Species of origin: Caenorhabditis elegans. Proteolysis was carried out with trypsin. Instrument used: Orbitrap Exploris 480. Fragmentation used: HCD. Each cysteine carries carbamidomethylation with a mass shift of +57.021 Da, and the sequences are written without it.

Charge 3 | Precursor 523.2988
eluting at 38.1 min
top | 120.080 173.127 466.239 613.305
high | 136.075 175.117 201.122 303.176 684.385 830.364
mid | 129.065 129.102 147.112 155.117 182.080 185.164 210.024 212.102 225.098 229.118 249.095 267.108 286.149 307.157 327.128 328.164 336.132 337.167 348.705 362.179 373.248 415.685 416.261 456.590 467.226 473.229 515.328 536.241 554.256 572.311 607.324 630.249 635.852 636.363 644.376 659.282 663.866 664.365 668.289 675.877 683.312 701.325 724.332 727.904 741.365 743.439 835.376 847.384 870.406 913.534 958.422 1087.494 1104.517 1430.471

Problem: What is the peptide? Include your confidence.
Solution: LSPNDKGIVEVLQR
Match probability: 99%
Also possible: none close

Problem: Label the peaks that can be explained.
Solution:
173.127  a2
175.117  y1
201.122  b2
286.149  y2-NH3
303.176  y2
327.128  int(PND)
416.261  y3
456.590  y12^3+
515.328  y4
635.852  y11^2+
644.376  y5
675.877  y12-NH3^2+
684.385  y12^2+
727.904  y13^2+
743.439  y6
913.534  y8